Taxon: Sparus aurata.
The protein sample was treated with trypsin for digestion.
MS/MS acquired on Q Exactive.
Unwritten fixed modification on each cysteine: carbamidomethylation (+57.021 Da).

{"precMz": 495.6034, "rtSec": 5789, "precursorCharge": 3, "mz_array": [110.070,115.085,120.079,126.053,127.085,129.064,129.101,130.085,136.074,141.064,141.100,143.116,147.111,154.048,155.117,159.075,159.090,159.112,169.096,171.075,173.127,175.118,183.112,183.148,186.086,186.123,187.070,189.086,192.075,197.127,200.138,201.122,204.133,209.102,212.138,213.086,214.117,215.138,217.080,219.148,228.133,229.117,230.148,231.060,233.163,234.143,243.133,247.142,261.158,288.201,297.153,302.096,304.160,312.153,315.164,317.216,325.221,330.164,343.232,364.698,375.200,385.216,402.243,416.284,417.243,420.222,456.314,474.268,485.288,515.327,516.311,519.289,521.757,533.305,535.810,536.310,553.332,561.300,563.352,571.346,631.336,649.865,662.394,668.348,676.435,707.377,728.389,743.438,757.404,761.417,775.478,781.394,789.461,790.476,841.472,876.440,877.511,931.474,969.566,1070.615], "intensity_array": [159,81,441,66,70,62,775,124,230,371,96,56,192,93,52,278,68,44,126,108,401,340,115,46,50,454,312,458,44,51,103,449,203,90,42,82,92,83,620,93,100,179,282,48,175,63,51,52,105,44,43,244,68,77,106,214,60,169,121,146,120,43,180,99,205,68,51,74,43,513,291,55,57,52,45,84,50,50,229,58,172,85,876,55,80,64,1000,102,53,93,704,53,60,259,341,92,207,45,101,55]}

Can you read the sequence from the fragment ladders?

In neutral form, the 3+ precursor at m/z 495.6034 has a mass of 1483.788 Da.

The y ladder begins at 19.018 (water plus a proton) and is read from the C-terminus:
y1 175.118: +156.100 = R
y2 304.160: +129.042 = E
y3 417.243: +113.083 = L/I
y4 516.311: +99.068 = V
y5 631.336: +115.025 = D
y6 728.389: +97.053 = P
y7 841.472: +113.083 = L/I
y8 969.566: +128.094 = K
y9 1070.615: +101.049 = T
MH+ - last y ion: 414.18 = a gap, not read here

b series, read from the N-terminus, beginning at a proton (1.007):
b 187.070: +186.063 = a gap consistent with W, or A + D, or E + G
b 302.096: +115.026 = D
b 757.404: +455.308 = a gap, not read here

The complement of y 1070.615 lies 113.09 from b 302.096: L/I

These singly charged ions give only part of the sequence: {186.063}DLTKLPDVLER. L stands for leucine or isoleucine, which have the same mass.

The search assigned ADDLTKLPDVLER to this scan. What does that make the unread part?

- AD: calculated 186.064, observed 186.063
Total: 1483.788 Da calculated, 1483.788 Da from the precursor.

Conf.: 0.99
Fragment ions: 159.075 -> a_2, 175.118 -> y_1, 187.070 -> b_2, 302.096 -> b_3, 304.160 -> y_2, 312.153 -> internal PDV, 325.221 -> internal LTK-H2O, 330.164 -> internal DLT, 343.232 -> internal LTK, 364.698 -> y_6^2+, 417.243 -> y_3, 456.314 -> internal LTKL, 485.288 -> y_8^2+, 516.311 -> y_4, 535.810 -> y_9^2+, 631.336 -> y_5, 649.865 -> y_11^2+, 707.377 -> y_12^2+, 728.389 -> y_6, 757.404 -> b_7, 841.472 -> y_7, 969.566 -> y_8, 1070.615 -> y_9
Probable co-eluting peptide: LSNIFVIGK (2+), giving 147.111 -> y_1, 201.122 -> b_2, 204.133 -> y_2, 315.164 -> b_3, 317.216 -> y_3, 416.284 -> y_4, 563.352 -> y_5, 676.435 -> y_6, 790.476 -> y_7, 877.511 -> y_8